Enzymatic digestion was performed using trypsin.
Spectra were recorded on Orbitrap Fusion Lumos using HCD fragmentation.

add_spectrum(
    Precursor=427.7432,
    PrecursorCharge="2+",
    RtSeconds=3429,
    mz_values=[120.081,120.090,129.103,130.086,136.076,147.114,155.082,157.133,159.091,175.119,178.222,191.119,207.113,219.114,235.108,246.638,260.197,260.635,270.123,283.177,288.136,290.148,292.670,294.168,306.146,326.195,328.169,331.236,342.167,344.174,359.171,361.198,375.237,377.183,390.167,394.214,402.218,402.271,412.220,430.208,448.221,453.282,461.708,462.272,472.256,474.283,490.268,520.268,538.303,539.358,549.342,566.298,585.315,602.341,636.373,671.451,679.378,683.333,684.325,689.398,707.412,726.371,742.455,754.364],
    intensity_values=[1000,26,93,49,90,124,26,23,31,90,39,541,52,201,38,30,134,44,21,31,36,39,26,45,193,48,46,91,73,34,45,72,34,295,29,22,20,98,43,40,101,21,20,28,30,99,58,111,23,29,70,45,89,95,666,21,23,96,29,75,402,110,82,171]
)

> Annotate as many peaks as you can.
immonium F	120.081
y6	636.373
a2	191.119
y7	707.412
internal-ASFA	377.183
b2	219.114
b3	306.146
y2	260.197
y1	147.114
y4	402.271
y1-H2O	129.103
y3	331.236
y7-H2O	689.398
y5	549.342
internal-SF-CO	207.113
y1-NH3	130.086
internal-FAA	290.148
internal-SF	235.108
b3-H2O	288.136

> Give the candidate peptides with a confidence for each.
FASFAAIK
Reliability: 99%
Competing matches: none in contention

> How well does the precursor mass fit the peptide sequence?
theoretical_mz=427.7422; error=+2.4 ppm.

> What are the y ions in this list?
y1, y2, y3, y4, y5, y6 and y7.

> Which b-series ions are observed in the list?
b2 and b3.

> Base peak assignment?
At m/z 120.081 the ion is immonium F, which denotes the immonium ion of phenylalanine.